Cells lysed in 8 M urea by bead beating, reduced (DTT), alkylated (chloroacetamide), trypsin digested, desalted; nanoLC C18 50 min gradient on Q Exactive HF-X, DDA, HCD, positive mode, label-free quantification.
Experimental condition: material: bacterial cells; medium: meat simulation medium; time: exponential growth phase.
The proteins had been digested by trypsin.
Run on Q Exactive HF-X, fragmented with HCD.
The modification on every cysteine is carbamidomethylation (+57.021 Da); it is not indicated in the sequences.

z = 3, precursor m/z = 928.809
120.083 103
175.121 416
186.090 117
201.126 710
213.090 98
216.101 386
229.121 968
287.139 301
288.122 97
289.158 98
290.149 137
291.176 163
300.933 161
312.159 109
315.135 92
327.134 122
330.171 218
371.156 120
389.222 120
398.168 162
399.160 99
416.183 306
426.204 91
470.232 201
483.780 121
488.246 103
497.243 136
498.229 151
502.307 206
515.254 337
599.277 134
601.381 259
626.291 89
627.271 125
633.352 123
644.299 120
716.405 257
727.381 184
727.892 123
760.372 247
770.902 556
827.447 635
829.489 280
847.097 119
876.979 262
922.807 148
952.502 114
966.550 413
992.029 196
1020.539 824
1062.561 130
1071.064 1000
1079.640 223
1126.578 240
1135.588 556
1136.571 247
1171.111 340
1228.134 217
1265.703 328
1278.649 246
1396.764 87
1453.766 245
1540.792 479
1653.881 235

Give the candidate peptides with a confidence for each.
* VETNAETGETVISGMGELHLDVLVDR (high, 99%)

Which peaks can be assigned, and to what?
* 175.12 = y1
* 186.09 = NA internal
* 201.13 = a2
* 216.10 = TN internal
* 229.12 = b2
* 287.14 = TNA internal
* 288.12 = ETG internal
* 290.15 = y2
* 312.16 = b3-18
* 315.14 = NAE internal
* 330.17 = b3
* 389.22 = y3
* 416.18 = ETNA internal
* 426.20 = b4-18
* 483.78 = y8^2
* 497.24 = b5-18
* 498.23 = b5-17
* 502.31 = y4
* 515.25 = b5
* 601.38 = y5
* 626.29 = b6-18
* 627.27 = b6-17
* 633.35 = y11^2
* 644.30 = b6
* 716.41 = y6
* 727.38 = y13^2
* 770.90 = y14^2
* 827.45 = y15^2
* 829.49 = y7
* 876.98 = y16^2
* 922.81 = prec-18^3
* 966.55 = y8
* 992.03 = y18^2
* 1020.54 = y19^2
* 1062.56 = y20-17^2
* 1071.06 = y20^2
* 1079.64 = y9
* 1126.58 = y21-18^2
* 1135.59 = y21^2
* 1171.11 = y22^2
* 1228.13 = y23^2
* 1265.70 = y11
* 1278.65 = y24^2
* 1453.77 = y13
* 1540.79 = y14
* 1653.88 = y15

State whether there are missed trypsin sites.
No missed sites.

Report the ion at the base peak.
m/z 1071.064 is assigned as y20^2, that is, the last 20 residues (TGETVISGMGELHLDVLVDR), charge 2+.